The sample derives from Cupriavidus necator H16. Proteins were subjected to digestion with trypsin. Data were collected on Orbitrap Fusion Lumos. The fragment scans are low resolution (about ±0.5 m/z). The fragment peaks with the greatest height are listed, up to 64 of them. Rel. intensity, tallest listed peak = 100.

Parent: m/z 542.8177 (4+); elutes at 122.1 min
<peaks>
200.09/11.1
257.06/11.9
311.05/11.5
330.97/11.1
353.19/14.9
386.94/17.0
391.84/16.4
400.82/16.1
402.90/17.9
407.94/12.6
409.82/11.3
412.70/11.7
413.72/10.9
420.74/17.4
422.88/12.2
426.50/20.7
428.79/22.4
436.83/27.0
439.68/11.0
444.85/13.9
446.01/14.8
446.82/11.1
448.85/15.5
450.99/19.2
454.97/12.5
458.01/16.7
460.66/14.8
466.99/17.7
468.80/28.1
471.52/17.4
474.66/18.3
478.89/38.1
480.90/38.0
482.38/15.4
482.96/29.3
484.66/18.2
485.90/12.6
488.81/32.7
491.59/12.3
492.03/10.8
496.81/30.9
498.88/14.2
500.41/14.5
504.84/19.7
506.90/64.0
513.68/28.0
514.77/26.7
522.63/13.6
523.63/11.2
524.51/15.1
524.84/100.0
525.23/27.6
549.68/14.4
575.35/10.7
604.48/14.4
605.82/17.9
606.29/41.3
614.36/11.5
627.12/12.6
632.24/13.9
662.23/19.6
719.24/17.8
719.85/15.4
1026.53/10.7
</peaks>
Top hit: AKM(+15.99)VEGVNILANAVKVTLGPK (confident, 99%)
Calculated mass: 2167.2399 Da | Precursor mass error: +0.8 ppm | Backbone bonds with an ion: 7 of 20 | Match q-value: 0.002 | Protein: Chaperonin GroEL (groEL, Q0KDR7) | Precursor neutral mass: 2167.242 Da | Residues the ladder does not order: A1-K2, M3-E5, V7-I9, N12-K15, V16-K21
Interpreted peaks:
614.36 → y6
1026.53 → y10
549.68 → y11++ +A
606.29 → y12++ +L
200.09 → b2 +AK
575.35 → b5 +M(+15.99)VE
632.24 → b6 +G